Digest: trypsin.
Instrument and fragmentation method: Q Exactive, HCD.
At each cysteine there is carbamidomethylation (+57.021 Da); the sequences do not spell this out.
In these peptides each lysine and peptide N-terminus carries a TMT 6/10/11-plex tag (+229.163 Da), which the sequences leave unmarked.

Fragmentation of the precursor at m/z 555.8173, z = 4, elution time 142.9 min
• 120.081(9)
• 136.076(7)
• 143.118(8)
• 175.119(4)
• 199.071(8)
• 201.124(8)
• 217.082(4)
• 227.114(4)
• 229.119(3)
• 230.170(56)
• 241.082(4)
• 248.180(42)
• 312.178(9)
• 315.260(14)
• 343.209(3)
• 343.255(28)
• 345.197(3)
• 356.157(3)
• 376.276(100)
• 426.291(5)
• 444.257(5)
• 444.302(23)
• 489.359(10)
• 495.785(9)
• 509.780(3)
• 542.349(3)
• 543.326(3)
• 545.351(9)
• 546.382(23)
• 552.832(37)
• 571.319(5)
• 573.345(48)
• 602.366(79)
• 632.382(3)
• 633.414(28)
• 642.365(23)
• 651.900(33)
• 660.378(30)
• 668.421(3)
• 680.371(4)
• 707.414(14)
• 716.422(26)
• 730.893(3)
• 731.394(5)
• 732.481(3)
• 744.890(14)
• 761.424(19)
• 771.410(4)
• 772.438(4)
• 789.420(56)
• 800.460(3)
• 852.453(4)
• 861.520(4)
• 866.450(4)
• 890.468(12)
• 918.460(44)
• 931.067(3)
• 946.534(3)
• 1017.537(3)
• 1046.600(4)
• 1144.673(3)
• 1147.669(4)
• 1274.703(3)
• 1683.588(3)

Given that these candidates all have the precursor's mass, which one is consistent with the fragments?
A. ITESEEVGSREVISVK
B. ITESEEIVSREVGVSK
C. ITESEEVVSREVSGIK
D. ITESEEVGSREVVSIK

Chosen: C (ITESEEVVSREVSGIK). Matched b and y ions per candidate: 11 for A, 9 for B, 20 for C and 13 for D.

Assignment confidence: 99%
Peak assignments: 376.28 is y(1); 489.36 is y(2); 546.38 is y(3); 633.41 is y(4); 732.48 is y(5); 861.52 is y(6); 552.83 is y(8) 2+; 602.37 is y(9) 2+; 651.90 is y(10) 2+; 716.42 is y(11) 2+; 343.26 is b(1); 444.30 is b(2); 573.35 is b(3); 660.38 is b(4); 789.42 is b(5); 918.46 is b(6); 1017.54 is b(7); 680.37 is b(10) 2+; 744.89 is b(11) 2+; 866.45 is b(14) 2+; 707.41 is y(11)-H2O 2+; 426.29 is b(2)-H2O; 642.37 is b(4)-H2O; 771.41 is b(5)-H2O; 315.26 is a(1); 545.35 is a(3); 632.38 is a(4); 761.42 is a(5); 890.47 is a(6); 199.07 is int. ES-H2O; 201.12 is int. EV-CO; 217.08 is int. ES; 229.12 is int. EV; 343.21 is int. VSR; 230.17 is intact tag